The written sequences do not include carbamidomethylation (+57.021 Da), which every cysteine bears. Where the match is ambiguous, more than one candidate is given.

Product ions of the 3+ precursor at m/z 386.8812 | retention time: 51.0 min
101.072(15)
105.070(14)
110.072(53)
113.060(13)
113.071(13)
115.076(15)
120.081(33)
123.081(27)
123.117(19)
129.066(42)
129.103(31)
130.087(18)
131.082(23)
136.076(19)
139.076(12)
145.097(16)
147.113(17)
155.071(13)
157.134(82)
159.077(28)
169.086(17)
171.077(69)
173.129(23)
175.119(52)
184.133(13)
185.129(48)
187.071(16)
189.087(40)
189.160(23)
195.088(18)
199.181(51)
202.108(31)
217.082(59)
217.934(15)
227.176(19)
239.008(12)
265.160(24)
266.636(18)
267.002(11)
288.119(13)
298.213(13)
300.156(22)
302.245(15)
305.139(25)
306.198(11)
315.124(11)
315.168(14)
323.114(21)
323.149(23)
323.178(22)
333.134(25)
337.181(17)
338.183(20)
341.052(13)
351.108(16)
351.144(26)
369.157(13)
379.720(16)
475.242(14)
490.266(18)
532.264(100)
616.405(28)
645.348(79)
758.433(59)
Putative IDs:
1. TDAILLGHYR - 99%
Modified residues: none | Precursor mass error: +2.1 ppm | Bonds covered: 8 of 9 | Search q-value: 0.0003 | Protein: F-box only protein 9 (FBXO9, Q9UK97)
Ion assignments: 110.072 [imm. H] | 136.076 [imm. Y] | 175.119 [y1] | 189.087 [a2] | 217.082 [b2] | 266.636 [y4(2+)] | 288.119 [b3] | 298.213 [int AIL] | 300.156 [int DAI] | 323.178 [y5(2+)] | 338.183 [y2] | 379.720 [y6(2+)] | 475.242 [y3] | 532.264 [y4] | 645.348 [y5] | 758.433 [y6]

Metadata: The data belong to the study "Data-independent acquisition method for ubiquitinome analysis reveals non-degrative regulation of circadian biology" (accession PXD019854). The sample comes from Homo sapiens. The protein sample was treated with trypsin for digestion. The instrument was Q Exactive, and the fragmentation method was HCD.